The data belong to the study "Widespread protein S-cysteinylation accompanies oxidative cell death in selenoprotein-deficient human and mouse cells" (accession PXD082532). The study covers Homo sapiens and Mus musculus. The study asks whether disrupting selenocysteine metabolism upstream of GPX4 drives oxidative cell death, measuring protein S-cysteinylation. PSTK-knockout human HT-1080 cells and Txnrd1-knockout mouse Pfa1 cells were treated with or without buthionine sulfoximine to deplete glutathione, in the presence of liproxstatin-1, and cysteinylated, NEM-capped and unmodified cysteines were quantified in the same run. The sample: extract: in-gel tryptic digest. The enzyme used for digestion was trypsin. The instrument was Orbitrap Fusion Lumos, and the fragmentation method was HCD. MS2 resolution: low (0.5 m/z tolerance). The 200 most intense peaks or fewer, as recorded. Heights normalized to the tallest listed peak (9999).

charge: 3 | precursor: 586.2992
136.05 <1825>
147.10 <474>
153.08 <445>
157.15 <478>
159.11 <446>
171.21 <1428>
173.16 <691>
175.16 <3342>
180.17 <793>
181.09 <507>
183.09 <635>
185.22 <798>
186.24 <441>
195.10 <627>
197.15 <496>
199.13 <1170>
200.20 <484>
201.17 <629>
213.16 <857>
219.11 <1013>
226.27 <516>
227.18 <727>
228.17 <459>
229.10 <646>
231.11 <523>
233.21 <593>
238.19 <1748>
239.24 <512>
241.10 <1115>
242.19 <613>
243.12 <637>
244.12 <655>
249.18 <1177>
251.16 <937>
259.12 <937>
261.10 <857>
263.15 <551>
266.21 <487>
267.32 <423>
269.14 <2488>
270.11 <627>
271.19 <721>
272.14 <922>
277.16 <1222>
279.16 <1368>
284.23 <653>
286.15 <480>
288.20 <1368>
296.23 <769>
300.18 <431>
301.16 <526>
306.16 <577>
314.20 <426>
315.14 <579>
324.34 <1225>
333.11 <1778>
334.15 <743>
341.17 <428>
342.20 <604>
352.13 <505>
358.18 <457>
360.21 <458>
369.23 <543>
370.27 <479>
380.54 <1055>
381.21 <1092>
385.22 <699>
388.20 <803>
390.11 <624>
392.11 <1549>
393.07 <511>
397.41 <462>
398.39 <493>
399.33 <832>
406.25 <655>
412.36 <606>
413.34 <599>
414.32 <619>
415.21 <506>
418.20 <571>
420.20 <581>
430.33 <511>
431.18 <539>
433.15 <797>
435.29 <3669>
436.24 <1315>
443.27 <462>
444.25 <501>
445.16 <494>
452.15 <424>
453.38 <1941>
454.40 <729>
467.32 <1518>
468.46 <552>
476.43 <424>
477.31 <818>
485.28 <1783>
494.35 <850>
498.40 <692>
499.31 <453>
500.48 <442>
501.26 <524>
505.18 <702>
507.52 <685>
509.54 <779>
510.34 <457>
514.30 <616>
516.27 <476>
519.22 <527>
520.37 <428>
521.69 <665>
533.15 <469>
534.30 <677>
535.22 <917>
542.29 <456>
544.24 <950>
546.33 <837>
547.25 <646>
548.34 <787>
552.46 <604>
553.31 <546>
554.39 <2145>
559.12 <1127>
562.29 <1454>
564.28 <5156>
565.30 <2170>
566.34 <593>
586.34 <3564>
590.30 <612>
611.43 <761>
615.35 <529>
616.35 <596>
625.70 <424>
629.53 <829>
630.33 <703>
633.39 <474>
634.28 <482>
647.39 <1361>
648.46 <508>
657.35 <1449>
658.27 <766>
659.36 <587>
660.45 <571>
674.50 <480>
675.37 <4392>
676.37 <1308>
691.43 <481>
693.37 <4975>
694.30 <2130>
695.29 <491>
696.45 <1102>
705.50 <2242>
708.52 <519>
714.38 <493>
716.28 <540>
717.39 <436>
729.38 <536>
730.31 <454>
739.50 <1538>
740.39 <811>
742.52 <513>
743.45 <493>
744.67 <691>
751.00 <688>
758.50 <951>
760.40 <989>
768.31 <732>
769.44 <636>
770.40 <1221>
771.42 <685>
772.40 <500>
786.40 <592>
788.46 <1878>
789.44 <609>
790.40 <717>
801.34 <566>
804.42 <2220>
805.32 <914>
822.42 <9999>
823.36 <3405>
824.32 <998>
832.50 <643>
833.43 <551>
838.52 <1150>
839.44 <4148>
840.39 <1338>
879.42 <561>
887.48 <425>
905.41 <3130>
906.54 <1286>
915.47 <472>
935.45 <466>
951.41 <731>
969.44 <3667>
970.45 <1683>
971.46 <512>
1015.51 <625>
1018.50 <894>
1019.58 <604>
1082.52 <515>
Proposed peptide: [Acetyl]-IKDYLLM[Oxidation]EEEFIR
Est. probability: 65%
Other candidates: IK[Acetyl]DYLLM[Oxidation]EEEFIR (5%); anything else (30%)
Peak identities, assuming the first:
| m/z | ion |
|---|---|
| 822.42 | y6 |
| 564.28 | y4 |
| 693.37 | y5 |
| 675.37 | b5 |
| 435.29 | y3 |
| 969.44 | y7 |
| 823.36 | y6 M+1 |
| 175.16 | y1 |
| 565.30 | y4 M+1 |
| 694.30 | y5 M+1 |
| 788.46 | b6 |
| 136.05 | immonium Y |
| 485.28 | y7++ |
| 970.45 | y7 M+1 |
| 562.29 | b4 |
| 657.35 | b5-H2O |
| 288.20 | y2 |
| 647.39 | a5 |
| 436.24 | y3 M+1 |
| 381.21 | b3-H2O |
| 544.24 | b4-H2O |
| 546.33 | y4-H2O |
| 399.33 | b3 |
| 658.27 | b5-H2O M+1 |
| 284.23 | b2 |
| 789.44 | b6 M+1 |
| 1082.52 | y8 |
| 935.45 | b7 |